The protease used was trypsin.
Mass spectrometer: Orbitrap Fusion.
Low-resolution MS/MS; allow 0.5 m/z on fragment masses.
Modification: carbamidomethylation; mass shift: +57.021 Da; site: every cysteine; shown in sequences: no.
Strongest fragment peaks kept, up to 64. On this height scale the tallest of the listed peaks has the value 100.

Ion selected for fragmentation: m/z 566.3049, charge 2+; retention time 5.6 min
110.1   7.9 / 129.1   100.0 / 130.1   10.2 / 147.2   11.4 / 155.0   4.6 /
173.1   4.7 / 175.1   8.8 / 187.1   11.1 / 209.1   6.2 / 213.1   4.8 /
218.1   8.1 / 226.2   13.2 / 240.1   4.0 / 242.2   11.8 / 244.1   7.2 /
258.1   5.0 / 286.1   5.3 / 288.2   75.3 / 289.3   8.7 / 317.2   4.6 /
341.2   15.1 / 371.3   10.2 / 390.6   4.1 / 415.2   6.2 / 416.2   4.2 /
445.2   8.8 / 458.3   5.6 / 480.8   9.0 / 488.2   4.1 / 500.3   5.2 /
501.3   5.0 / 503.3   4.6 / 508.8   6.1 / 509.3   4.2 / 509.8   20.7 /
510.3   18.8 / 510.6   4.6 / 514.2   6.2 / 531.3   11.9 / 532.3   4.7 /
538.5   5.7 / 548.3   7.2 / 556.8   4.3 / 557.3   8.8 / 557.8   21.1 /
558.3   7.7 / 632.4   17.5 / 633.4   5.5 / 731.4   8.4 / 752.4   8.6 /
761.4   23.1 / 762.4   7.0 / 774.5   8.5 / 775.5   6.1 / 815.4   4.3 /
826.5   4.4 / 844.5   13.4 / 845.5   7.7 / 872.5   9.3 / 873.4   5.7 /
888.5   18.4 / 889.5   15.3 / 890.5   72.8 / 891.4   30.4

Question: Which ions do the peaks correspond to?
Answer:
175.1	y1 +R
288.2	y2 +I
531.3	y5 +GAD
632.4	y6 +T
761.4	y7 +E
890.5	y8 +E
509.8	y9²⁺ +K
242.2	b2 +IK
371.3	b3 +E
500.3	b4 +E
844.5	b8
514.2	y5-NH3
872.5	y8-H2O
826.5	b8-H2O
557.3	p-H2O²⁺
532.3	y5 M+1
633.4	y6 M+1
762.4	y7 M+1
845.5	b8 M+1
891.4	y8 M+1

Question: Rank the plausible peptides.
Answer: IKEETGADIR [0.99]

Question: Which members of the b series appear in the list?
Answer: b2, b3, b4 and b8.

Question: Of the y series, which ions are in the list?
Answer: y1, y2, y5, y6, y7, y8 and y9.

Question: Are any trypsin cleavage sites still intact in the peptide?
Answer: 1 found, after K2.